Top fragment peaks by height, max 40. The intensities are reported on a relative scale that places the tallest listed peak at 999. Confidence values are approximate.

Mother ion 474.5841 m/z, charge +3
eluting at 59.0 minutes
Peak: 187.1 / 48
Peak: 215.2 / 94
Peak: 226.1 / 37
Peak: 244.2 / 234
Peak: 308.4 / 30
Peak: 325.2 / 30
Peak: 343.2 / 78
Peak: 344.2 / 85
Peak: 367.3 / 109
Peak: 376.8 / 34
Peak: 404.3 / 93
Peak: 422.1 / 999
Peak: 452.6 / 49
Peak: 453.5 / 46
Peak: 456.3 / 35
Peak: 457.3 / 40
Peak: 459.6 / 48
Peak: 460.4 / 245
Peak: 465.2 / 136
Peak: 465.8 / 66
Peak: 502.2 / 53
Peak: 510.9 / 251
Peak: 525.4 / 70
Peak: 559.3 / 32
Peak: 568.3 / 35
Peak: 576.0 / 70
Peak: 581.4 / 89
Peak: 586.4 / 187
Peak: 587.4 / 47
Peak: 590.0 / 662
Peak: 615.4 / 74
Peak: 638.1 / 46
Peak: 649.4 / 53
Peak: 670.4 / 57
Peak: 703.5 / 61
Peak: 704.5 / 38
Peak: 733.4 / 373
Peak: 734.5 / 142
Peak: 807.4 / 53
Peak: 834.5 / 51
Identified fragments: 187.1 (y3^2+), 226.1 (y2-H2O), 244.2 (y2), 308.4 (y5^2+), 376.8 (y6^2+), 404.3 (b6^2+), 422.1 (y10^3+), 502.2 (y4), 525.4 (b8^2+), 576.0 (y9^2+), 590.0 (b9^2+), 615.4 (y5), 670.4 (b5), 807.4 (b6)
Likeliest peptide: (carb)-DIRIEHIEEPK
How sure: 75%
Neutral mass: 1420.730 Da

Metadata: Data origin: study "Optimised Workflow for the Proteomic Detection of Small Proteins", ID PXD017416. Sample from Bacillus subtilis subsp. subtilis str. 168. Sample details: strain: 168 trp+; material: cells; extract: Lys-C digest; method: LTQ Orbitrap Elite, CID. Fragmentation by CID. Fragment tolerance: 0.5 m/z.